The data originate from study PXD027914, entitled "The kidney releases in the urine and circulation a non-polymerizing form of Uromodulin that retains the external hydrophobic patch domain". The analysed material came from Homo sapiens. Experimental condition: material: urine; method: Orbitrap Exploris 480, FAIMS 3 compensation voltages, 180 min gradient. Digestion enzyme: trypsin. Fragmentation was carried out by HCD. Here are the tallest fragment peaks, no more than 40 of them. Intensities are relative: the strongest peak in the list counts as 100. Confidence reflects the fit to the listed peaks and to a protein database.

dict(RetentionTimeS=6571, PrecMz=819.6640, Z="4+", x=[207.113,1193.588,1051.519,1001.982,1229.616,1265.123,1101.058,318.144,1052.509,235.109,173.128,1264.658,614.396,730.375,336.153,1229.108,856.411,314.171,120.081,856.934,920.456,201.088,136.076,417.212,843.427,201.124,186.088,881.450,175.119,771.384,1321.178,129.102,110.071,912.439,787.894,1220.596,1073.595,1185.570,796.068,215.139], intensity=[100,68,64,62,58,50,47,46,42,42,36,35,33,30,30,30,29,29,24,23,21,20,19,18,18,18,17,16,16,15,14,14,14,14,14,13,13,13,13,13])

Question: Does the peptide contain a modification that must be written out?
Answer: No modifications to list.

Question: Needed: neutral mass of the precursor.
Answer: The neutral mass is 3274.627 Da, from (m/z − 1.00728) × 4.

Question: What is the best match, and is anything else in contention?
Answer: SFTVAELAAGQVVYQHDDRDGSLSDNLVLR
Est. probability: 99%

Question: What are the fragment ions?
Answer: 175.119: y1+; 614.396: y5+; 1073.595: y10+; 730.375: y13++; 787.894: y14++; 856.411: y15++; 920.456: y16++; 1001.982: y17++; 1051.519: y18++; 1101.058: y19++; 1193.588: y21++; 796.068: y21+++; 1229.108: y22++; 843.427: y23+++; 1321.178: y24++; 235.109: b2+; 336.153: b3+; 1220.596: y22-NH3++; 318.144: b3-H2O+; 417.212: b4-H2O+; 1265.123: b24-H2O++; 207.113: a2+; 173.128: int. TV-CO; 186.088: int. GQ; 201.088: int. AE; 201.124: int. TV; 314.171: int. AEL; 110.071: imm H; 120.081: imm F; 136.076: imm Y; 1229.616: y22++ isotope

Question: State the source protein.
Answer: FRAS1-related extracellular matrix protein 2 (FREM2, Q5SZK8), residues 506 to 535.